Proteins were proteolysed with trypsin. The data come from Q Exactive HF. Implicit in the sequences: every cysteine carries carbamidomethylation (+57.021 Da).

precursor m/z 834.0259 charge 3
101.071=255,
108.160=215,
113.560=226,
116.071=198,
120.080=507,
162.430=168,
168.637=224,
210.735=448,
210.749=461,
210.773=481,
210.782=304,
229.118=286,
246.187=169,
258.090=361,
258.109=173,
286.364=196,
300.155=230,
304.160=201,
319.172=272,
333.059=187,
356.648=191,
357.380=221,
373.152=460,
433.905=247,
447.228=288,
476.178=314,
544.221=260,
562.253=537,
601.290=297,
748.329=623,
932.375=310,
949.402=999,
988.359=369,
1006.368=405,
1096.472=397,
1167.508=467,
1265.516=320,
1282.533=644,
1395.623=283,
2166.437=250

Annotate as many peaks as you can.
319.17 -> y3+ | 447.23 -> y4+ | 562.25 -> y5+ | 748.33 -> y6+ | 949.40 -> y8+ | 1096.47 -> y9+ | 1167.51 -> y10+ | 1282.53 -> y11+ | 1395.62 -> y12+ | 476.18 -> b4+ | 1006.37 -> b9+ | 932.38 -> y8-NH3+ | 1265.52 -> y11-NH3+ | 988.36 -> b9-H2O+ | 229.12 -> internal LD | 300.16 -> internal LDA | 101.07 -> imm(Q) | 120.08 -> imm(F)

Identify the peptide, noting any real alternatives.
M(ox)AQEQEEGSVLDAFNSWDQSGR, 0.99

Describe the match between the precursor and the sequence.
Theoretical m/z = 834.0276, thus error = -2.0 ppm.

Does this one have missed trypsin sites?
None.

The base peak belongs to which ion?
m/z 949.402 corresponds to y8+, i.e. the last 8 residues (NSWDQSGR), charge 1+.

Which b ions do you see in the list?
b4 and b9.